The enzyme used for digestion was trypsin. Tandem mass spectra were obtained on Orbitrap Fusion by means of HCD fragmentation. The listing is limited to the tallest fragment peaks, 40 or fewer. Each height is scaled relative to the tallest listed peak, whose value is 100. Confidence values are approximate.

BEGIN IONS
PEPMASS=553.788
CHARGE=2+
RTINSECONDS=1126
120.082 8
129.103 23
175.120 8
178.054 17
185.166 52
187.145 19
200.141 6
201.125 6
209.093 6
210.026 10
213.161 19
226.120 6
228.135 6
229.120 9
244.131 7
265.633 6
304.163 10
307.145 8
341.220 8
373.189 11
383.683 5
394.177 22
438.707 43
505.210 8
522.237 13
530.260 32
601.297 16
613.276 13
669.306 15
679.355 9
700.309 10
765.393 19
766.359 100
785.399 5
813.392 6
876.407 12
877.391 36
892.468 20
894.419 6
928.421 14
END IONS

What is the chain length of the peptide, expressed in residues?
A total of 9 residues.

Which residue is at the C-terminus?
Lysine, K.

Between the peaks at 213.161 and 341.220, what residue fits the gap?
Observed difference: 128.059. Matching residue: glutamine (Q). Residue mass: 128.059.

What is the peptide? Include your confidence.
LVQPFQSC[Carbamidomethyl]K [0.99]

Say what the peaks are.
766.359 → y6
185.166 → a2
438.707 → y7-H2O 2+
877.391 → y7-NH3
129.103 → y1-H2O
394.177 → y3
213.161 → b2
669.306 → y5
522.237 → y4
876.407 → y7-H2O
373.189 → int(QPF)
505.210 → y4-NH3
341.220 → b3
120.082 → immonium F
307.145 → y2
894.419 → y7
228.135 → int(VQ)
200.141 → int(VQ-CO)
226.120 → int(QP)
383.683 → y6 2+

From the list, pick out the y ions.
y2, y3, y4, y5, y6 and y7.

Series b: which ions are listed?
b2 and b3.

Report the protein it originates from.
DUF1611 domain-containing protein (KsCSTR_41130, Q1Q7G7, Kuenenia stuttgartiensis), residues 289 to 297.